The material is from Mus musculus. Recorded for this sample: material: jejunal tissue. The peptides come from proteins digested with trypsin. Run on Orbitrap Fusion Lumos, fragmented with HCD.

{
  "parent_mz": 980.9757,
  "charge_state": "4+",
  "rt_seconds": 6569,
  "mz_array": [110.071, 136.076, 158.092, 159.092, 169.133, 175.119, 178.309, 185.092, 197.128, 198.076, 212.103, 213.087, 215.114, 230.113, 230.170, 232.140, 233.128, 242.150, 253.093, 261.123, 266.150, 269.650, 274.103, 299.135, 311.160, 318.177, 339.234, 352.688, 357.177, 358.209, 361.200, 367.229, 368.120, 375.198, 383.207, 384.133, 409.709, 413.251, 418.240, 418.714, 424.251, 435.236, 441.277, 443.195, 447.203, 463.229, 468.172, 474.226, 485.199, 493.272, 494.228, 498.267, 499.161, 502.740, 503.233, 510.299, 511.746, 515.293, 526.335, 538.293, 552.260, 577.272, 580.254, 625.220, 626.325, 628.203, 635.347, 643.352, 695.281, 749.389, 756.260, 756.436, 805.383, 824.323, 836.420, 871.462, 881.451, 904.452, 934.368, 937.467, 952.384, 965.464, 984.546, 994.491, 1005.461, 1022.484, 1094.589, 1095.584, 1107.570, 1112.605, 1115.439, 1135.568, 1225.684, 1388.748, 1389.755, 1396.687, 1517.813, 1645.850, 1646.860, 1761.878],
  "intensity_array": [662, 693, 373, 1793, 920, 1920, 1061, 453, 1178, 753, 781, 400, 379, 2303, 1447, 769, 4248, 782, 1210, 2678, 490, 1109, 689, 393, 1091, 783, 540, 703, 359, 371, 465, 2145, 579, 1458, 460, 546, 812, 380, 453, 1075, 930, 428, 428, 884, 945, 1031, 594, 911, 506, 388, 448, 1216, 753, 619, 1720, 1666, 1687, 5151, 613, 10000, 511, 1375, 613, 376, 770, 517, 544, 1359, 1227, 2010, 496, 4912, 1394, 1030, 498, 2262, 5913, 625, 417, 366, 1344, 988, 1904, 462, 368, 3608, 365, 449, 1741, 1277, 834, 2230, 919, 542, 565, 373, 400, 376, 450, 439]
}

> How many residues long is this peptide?
Peptide length = 32 residues.

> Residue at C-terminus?
Residue: arginine (R).

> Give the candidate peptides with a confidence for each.
[TMT6plex]-HGNPNSEGLPYWPVMDHDEQYLQLDIQPSVGR
Match confidence: high, 99%

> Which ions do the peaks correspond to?
imm. H at 110.071, imm. Y at 136.076, y1-NH3 at 158.092, imm. W at 159.092, internal-PV-CO at 169.133, y1 at 175.119, internal-PS at 185.092, internal-PV at 197.128, internal-NP at 212.103, y2-NH3 at 215.114, whole tag at 230.170, y2 at 232.140, internal-PY-CO at 233.128, internal-LQ at 242.150, internal-DH at 253.093, internal-PY at 261.123, b3 2+ at 269.650, internal-SEG at 274.103, internal-PNS at 299.135, b4 2+ at 318.177, a1 at 339.234, internal-QLD at 357.177, b1 at 367.229, internal-DHD at 368.120, b5 2+ at 375.198, internal-WPV at 383.207, internal-MDH at 384.133, b6-H2O 2+ at 409.709, y4 at 418.240, b6 2+ at 418.714, b2 at 424.251, internal-PVMD at 443.195, internal-PYW at 447.203, b7-H2O 2+ at 474.226, internal-PNSEG at 485.199, y5-NH3 at 498.267, internal-MDHD at 499.161, b8-H2O 2+ at 502.740, b8-NH3 2+ at 503.233, a3 at 510.299, b8 2+ at 511.746, y5 at 515.293, b3 at 538.293, internal-PVMDH at 580.254, y6-NH3 at 626.325, b4 at 635.347, y6 at 643.352, internal-PVMDHD at 695.281, b5 at 749.389, y7 at 756.436, b6 at 836.420, y8 at 871.462, a7 at 937.467, b7 at 965.464, y9 at 984.546, a8 at 994.491, b8-NH3 at 1005.461, b8 at 1022.484, y10-H2O at 1094.589, y10-NH3 at 1095.584, a9 at 1107.570, y10 at 1112.605, b9 at 1135.568, y11 at 1225.684, y12 at 1388.748, y12 iso1 at 1389.755, y14 at 1645.850, y14 iso1 at 1646.860

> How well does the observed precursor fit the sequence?
Compared with the calculated m/z (980.9770), the error amounts to -1.4 ppm.

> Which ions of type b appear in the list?
b1, b2, b3, b4, b5, b6, b7, b8 and b9.

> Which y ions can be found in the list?
y1, y2, y4, y5, y6, y7, y8, y9, y10, y11, y12 and y14.